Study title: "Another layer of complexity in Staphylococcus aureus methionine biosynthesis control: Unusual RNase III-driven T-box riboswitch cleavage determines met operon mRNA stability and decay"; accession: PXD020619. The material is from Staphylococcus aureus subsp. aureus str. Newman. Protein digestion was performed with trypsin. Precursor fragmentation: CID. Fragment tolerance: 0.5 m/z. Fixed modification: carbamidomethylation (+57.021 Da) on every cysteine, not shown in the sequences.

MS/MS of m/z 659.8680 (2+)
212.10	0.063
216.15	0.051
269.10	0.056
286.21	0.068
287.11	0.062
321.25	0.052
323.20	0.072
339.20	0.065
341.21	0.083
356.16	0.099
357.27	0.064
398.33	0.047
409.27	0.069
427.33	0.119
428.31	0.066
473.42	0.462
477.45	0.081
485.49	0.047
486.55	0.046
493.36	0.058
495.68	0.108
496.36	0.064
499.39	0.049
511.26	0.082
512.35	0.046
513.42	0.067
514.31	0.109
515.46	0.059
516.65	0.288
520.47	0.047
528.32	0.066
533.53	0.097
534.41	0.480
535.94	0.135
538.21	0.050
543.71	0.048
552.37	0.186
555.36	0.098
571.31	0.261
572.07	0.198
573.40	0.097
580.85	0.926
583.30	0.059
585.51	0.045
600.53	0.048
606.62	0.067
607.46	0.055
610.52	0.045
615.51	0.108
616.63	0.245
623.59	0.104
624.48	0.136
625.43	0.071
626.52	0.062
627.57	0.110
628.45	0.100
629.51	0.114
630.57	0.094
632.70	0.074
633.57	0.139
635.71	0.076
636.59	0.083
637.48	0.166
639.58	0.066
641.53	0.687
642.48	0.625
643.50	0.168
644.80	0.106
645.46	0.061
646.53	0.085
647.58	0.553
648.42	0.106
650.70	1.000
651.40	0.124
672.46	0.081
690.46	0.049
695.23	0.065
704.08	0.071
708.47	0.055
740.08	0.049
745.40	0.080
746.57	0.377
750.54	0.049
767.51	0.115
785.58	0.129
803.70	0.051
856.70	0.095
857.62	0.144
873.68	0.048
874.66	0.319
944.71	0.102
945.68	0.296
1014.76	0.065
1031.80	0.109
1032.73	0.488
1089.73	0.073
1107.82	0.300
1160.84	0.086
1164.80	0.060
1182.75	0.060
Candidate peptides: {"SAGASAQVLGK(+8)EGK(+8)": "confident, 99%"}
Molecular formula: C42[13C]12H95N13[15N]4O20
Precursor error: -0.7 ppm
Intensity explained: 50%
From protein: Large ribosomal subunit protein uL2 (rplB, A6QJ89)
Position in protein: 157-170
Protein's organism: Staphylococcus aureus
Measured neutral mass: 1317.721 Da
Order not shown by the fragments: none
Annotated peaks: 216.15 is b3, 323.20 is y3-H2O, 341.21 is y3, 427.33 is b6-H2O, 473.42 is y9++, 477.45 is y4, 534.41 is y5, 552.37 is y11++, 555.36 is b7-H2O, 573.40 is b7, 580.85 is y12++, 616.63 is y13++, 629.51 is y6-H2O, 647.58 is y6, 648.42 is y6 13C, 650.70 is precursor-H2O++, 672.46 is b8, 746.57 is y7, 767.51 is b9-H2O, 785.58 is b9, 857.62 is y8-NH3, 874.66 is y8, 945.68 is y9, 1014.76 is y10-H2O, 1032.73 is y10, 1089.73 is b12-H2O, 1107.82 is b12, 1160.84 is y12, 1164.80 is b13